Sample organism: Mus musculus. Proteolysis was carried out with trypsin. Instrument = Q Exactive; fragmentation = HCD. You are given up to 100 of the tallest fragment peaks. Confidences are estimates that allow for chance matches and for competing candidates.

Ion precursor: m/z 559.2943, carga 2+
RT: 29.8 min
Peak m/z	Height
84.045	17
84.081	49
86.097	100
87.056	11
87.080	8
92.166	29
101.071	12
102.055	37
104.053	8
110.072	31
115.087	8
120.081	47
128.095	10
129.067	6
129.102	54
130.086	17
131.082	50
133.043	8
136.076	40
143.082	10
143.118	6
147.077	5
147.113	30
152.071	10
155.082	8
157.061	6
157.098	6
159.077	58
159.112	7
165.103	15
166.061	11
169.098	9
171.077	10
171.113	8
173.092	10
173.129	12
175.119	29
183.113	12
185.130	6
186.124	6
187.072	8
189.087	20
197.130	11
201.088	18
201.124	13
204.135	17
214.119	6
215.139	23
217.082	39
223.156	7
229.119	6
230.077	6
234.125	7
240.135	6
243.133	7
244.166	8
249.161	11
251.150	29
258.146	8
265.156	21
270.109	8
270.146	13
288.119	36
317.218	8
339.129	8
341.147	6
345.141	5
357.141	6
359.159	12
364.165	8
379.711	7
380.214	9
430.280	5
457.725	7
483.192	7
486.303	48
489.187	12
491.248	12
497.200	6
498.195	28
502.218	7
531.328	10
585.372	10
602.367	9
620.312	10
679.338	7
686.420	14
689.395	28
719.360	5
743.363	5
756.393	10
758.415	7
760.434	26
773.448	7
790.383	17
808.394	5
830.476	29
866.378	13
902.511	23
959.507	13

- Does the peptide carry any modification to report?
  No, there is none to report.

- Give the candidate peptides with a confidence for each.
  * SAEGSTVPLTR, very high

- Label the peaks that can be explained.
  * 84.045 = immonium E-H2O
* 86.097 = immonium L/I
* 102.055 = immonium E
* 131.082 = a2
* 159.077 = b2
* 175.119 = y1
* 270.109 = b3-H2O
* 288.119 = b3
* 345.141 = b4
* 486.303 = y4
* 585.372 = y5
* 686.420 = y6
* 773.448 = y7
* 830.476 = y8
* 959.507 = y9

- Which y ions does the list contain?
  y1, y4, y5, y6, y7, y8 and y9.